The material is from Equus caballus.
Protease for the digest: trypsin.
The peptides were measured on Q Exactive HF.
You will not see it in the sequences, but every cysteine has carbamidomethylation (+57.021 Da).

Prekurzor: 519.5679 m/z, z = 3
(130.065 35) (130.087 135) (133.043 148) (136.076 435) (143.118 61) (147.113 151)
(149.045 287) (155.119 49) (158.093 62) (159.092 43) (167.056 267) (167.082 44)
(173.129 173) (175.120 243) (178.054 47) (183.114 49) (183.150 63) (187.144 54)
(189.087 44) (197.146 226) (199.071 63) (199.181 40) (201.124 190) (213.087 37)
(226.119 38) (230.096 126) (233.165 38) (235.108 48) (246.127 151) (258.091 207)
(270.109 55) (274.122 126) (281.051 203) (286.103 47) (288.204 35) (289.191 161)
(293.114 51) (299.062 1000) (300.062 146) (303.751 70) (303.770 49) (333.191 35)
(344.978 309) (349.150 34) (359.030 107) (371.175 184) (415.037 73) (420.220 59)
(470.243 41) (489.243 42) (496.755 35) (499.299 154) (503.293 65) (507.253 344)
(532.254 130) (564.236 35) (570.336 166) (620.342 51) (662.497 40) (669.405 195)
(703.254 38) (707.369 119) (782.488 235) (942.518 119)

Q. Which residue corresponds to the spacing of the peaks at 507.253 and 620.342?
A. Measured gap 113.089 versus residue mass 113.084: a match to leucine or isoleucine (L/I).

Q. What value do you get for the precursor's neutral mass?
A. Taking the proton mass 1.00728 off the m/z and then multiplying by 3 gives 1555.682 Da.

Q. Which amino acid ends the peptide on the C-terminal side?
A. That is arginine (R).

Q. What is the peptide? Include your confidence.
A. CLCPDGFSLSSTGR (firm)

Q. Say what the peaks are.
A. y1 at 175.120 | y3 at 333.191 | y4 at 420.220 | y5 at 507.253 | y6 at 620.342 | y7 at 707.369 | b2 at 274.122 | b6 at 703.254 | y1-NH3 at 158.093 | y5-H2O at 489.243 | a1 at 133.043 | a2 at 246.127